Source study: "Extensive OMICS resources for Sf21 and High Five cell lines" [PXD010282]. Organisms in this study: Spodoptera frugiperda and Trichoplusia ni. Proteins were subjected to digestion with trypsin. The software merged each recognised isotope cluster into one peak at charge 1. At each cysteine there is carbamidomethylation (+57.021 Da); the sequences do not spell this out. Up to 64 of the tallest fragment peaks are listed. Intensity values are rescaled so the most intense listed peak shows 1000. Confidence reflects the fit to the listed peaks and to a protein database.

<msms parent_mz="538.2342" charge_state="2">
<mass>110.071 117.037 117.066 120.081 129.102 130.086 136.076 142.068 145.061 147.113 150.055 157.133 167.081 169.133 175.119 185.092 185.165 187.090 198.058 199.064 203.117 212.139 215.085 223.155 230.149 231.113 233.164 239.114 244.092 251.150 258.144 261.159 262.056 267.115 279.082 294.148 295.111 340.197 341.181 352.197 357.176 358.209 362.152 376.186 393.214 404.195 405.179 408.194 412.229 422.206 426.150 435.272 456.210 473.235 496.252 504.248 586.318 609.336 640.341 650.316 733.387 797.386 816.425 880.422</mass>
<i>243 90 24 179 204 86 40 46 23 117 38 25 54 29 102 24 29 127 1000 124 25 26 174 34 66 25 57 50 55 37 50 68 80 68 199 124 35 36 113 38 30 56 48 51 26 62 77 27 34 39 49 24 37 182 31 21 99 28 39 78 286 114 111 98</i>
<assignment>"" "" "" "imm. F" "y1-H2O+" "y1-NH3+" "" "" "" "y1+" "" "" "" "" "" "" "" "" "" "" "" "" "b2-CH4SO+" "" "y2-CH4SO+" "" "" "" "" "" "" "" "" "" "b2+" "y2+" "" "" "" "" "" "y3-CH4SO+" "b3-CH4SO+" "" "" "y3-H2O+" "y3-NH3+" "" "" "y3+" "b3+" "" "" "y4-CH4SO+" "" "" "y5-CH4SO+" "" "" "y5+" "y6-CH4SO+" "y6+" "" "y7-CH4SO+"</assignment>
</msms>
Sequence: MM[Oxidation]FLDQM[Oxidation]K
Confidence in the match: 70%
Not ruled out: M[Oxidation]MFLDQM[Oxidation]K (prob. 30%)
The fragments leave the site open.